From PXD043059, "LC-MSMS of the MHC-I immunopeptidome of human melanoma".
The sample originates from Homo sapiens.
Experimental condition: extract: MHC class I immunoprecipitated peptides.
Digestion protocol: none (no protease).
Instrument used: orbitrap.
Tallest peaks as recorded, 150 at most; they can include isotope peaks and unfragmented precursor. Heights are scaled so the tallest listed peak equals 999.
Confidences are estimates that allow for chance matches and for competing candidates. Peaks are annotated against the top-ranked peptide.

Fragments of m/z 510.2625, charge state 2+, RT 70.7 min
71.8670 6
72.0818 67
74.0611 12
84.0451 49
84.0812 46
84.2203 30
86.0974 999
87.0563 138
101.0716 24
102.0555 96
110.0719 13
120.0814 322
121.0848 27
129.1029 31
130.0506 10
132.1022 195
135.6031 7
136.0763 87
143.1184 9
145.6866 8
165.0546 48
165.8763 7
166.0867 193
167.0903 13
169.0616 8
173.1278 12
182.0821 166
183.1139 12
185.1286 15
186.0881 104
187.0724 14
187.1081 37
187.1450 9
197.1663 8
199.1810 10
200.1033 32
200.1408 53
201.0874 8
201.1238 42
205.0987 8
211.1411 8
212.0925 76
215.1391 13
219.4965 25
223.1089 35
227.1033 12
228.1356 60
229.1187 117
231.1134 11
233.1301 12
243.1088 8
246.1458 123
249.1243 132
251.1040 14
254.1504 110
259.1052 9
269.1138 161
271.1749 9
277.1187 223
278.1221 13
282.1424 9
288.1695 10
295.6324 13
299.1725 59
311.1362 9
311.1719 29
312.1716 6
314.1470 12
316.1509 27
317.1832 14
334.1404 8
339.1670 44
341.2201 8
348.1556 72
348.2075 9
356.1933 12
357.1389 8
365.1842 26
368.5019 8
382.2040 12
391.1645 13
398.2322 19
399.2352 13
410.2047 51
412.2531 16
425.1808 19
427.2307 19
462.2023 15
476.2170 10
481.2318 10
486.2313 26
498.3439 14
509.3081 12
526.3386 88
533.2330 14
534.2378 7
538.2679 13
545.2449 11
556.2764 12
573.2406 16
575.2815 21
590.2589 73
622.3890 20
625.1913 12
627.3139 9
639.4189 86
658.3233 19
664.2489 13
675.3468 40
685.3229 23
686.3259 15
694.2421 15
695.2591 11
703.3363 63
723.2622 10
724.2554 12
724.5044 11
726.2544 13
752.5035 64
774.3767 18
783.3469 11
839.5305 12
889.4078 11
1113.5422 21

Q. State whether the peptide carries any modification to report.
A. Negative.

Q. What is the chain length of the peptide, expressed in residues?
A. 10 residues in total.

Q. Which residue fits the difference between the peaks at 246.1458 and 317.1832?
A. Taking the difference yields 71.0374, in agreement with alanine (A), residue mass 71.0371.

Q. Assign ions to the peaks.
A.
- 132.1022: y(1) +I
- 246.1458: y(2) +N
- 317.1832: y(3) +A
- 277.1187: b(2) +FE
- 348.1556: b(3) +A
- 476.2170: b(4) +Q
- 533.2330: b(5) +G
- 590.2589: b(6) +G
- 703.3363: b(7) +L
- 774.3767: b(8) +A
- 228.1356: y(2)-H2O
- 229.1187: y(2)-NH3
- 299.1725: y(3)-H2O
- 412.2531: y(4)-H2O
- 259.1052: b(2)-H2O
- 573.2406: b(6)-NH3
- 685.3229: b(7)-H2O
- 249.1243: a(2)
- 675.3468: a(7)
- 185.1286: int(LA)
- 186.0881: int(QG)
- 200.1033: int(AQ)
- 201.0874: int(EA)
- 243.1088: int(QGG)
- 314.1470: int(AQGG)
- 356.1933: int(QGGL)
- 84.0451: E-H2O immonium
- 86.0974: L/I immonium
- 87.0563: N immonium
- 101.0716: Q immonium
- 102.0555: E immonium
- 120.0814: F immonium
- 121.0848: F immonium M+1
- 278.1221: b(2) M+1
- 534.2378: b(5) M+1
- 686.3259: b(7)-H2O M+1

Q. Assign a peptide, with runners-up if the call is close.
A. FEAQGGLANI
Conf.: 0.99

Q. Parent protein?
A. HLA class II histocompatibility antigen, DP alpha 1 chain (HLA-DPA1, P20036), residues 85 to 94.

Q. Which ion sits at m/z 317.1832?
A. What appears at m/z 317.1832 is y(3), namely the last 3 residues (ANI), charge 1+.